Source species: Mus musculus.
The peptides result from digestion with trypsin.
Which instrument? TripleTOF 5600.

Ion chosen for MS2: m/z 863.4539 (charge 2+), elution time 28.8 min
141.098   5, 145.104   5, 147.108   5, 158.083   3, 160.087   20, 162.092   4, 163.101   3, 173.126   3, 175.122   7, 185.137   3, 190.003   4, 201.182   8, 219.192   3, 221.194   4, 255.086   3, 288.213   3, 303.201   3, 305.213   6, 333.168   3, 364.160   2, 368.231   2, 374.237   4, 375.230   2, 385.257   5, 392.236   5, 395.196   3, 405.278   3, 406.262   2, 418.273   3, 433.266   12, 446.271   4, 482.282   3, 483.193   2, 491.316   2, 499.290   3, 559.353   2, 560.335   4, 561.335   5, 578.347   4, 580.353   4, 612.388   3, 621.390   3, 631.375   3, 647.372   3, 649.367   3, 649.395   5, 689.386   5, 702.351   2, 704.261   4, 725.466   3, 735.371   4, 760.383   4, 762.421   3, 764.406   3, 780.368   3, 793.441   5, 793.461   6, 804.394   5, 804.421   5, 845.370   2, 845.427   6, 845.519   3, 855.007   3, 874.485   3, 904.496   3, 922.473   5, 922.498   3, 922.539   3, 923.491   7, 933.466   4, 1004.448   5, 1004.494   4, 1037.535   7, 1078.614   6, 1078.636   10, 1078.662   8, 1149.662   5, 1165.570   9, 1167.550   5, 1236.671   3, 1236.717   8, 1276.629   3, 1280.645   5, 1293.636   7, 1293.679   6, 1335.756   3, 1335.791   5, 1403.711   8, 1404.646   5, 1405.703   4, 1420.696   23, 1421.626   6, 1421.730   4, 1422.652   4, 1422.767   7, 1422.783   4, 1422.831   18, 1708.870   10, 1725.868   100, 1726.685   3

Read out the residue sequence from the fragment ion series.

The precursor ion (m/z 863.4539, charge 2+) has a neutral mass of 1724.893 Da.

The y ions, taken from the C-terminus, build up from water plus a proton (19.018):
y1 175.122: +156.104 = R
y3 375.230: +200.108 = possibly L/I + S, or T + V
y4 446.271: +71.041 = A
y5 559.353: +113.082 = L/I
y7 793.461: +234.108 = possibly A + Y, or F + S, or H + P
y8 922.498: +129.037 = E
y9 1037.535: +115.037 = D
y11 1293.636: +256.101 = possibly Q + Q
The gap from the last y ion to the whole peptide (MH+) is 432.26, which corresponds to Q with the terminal +304.21

b ions, from the N-terminus, starting at a proton (1.007):
b1 433.266: +432.259 = Q with the terminal +304.21
b2 561.335: +128.069 = Q
b3 689.386: +128.051 = Q
b4 804.421: +115.035 = D
b5 933.466: +129.045 = E
b6 1004.494: +71.028 = A
b7 1167.550: +163.056 = Y
b8 1280.645: +113.095 = L/I

So far the sequence reads (itraq8)-QQQDEAYLA<gap 200.108>R, with masses in place of the unread parts. Leu and Ile weigh the same, so both are written L.

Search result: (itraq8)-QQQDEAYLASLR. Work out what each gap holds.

200.108 = SL (calculated 200.116)
Whole peptide: calculated 1724.900 Da, measured 1724.893.

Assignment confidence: confident, 99%
Identified fragments:
1420.696  b10-H2O
433.266  b1
1165.570  y10
175.122  y1
1293.636  y11
1037.535  y9
793.461  y7
305.213  whole tag
561.335  b2
689.386  b3
804.421  b4
1167.550  b7
1280.645  b8
446.271  y4
933.466  b5
1004.494  b6
904.496  y8-H2O
922.498  y8
1276.629  y11-NH3
405.278  a1
559.353  y5
375.230  y3